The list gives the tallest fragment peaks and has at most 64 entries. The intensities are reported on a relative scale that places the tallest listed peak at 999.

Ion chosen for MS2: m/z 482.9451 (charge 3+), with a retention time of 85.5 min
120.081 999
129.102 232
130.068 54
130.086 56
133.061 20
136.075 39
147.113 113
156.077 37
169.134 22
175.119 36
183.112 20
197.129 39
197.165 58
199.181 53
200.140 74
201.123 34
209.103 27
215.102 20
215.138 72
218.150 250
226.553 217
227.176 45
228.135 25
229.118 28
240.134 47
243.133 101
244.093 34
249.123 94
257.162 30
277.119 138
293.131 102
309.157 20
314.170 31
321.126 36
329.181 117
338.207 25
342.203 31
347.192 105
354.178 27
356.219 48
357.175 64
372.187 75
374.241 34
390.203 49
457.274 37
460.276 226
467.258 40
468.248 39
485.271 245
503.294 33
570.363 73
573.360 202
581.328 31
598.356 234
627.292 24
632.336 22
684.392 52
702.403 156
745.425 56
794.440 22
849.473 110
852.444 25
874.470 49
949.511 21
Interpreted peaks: y(1) = 147.113, y(2) = 218.150, y(3) = 347.192, y(4) = 460.276, y(5) = 573.360, y(6) = 702.403, y(7) = 849.473, b(2) = 257.162, b(3) = 372.187, b(4) = 485.271, b(5) = 598.356, b(6) = 745.425, b(7) = 874.470, y(1)-H2O = 129.102, y(1)-NH3 = 130.086, y(2)-H2O = 200.140, y(2)-NH3 = 201.123, y(3)-H2O = 329.181, y(6)-H2O = 684.392, b(2)-NH3 = 240.134, b(2)-H2O++ = 120.081, b(3)-H2O = 354.178, b(4)-H2O = 467.258, b(4)-NH3 = 468.248, b(5)-NH3 = 581.328, a(4) = 457.274, a(5) = 570.363, internal LI-CO = 199.181, internal EI-CO = 215.138, internal LI = 227.176, internal DL = 229.118, internal EI = 243.133, internal QD = 244.093, internal FE-CO = 249.123, internal FE = 277.119, internal LEA = 314.170, internal EIL-H2O = 338.207, internal DLI = 342.203, internal EIL = 356.219, internal QDL = 357.175, internal LIF = 374.241, internal IFE = 390.203
Shortlist: {"KQDLIFEILEAK": "near certain"}
Modified residues: none | Chemical formula: C67H111N15O20 | Theoretical neutral mass: 1445.8130 Da | Explained intensity: 83% | Backbone bonds with an ion: 10 of 11 | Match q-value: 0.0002 | Neutral mass: 1445.813 Da

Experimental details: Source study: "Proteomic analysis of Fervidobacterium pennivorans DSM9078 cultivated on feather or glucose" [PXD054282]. organism=Fervidobacterium pennivorans DSM 9078. Cleavage enzyme: trypsin. The instrument in this experiment was Orbitrap Exploris 480.